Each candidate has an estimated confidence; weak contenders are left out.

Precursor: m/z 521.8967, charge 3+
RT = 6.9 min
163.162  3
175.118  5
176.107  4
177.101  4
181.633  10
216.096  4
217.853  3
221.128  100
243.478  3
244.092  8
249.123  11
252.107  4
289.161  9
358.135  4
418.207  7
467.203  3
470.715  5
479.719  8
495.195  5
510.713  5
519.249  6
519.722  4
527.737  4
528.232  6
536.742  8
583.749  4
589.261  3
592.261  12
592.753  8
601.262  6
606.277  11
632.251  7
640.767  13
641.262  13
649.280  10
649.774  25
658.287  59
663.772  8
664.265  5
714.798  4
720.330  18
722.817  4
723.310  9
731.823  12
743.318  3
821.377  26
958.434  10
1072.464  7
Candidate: TFNENHTNSTENR 0.99
Mods: none; Elemental formula: C62H94N22O26; Theoretical neutral mass: 1562.6710 Da; Error: -1.7 ppm; Bond coverage: 12 of 12; Protein: Uncharacterized vacuolar membrane protein YNL115C (YNL115C, P53925); Protein positions: 223-235; Species: Saccharomyces cerevisiae; Measured neutral mass: 1562.668 Da; Residues whose order the peaks leave open: none
Peak identities: 175.118: y_1 | 216.096: int. TN | 221.128: a_2 | 244.092: int. NE | 249.123: b_2 | 252.107: int. NH | 289.161: y_2 | 358.135: int. NEN | 418.207: y_3 | 467.203: int. NHTN | 470.715: y_8-H2O++ | 479.719: y_8++ | 495.195: int. NENH | 519.249: y_4 | 527.737: y_9-H2O++ | 528.232: y_9-NH3++ | 536.742: y_9++ | 589.261: y_5-NH3 | 592.261: y_10-H2O++ | 592.753: y_10-NH3++ | 601.262: y_10++ | 606.277: y_5 | 649.280: y_11-H2O++ | 649.774: y_11-NH3++ | 658.287: y_11++ | 720.330: y_6 | 722.817: y_12-H2O++ | 723.310: y_12-NH3++ | 731.823: y_12++ | 743.318: b_6 | 821.377: y_7 | 958.434: y_8 | 1072.464: y_9

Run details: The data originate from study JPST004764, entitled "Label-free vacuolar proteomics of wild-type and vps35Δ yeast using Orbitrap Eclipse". The sample was taken from Saccharomyces cerevisiae. Vacuole isolation from stationary-phase cells; digestion with the Preomics iST kit; label-free DDA on an Orbitrap Eclipse with FAIMS (-45/-65 V); Proteome Discoverer search against UniProt yeast, 1% FDR. Sample conditions: strain: BY4741; material: isolated vacuoles; genotype: vps35 deletion; time: stationary phase. The protein sample was treated with trypsin for digestion. For these measurements the instrument was Orbitrap Eclipse and fragmentation was done by HCD.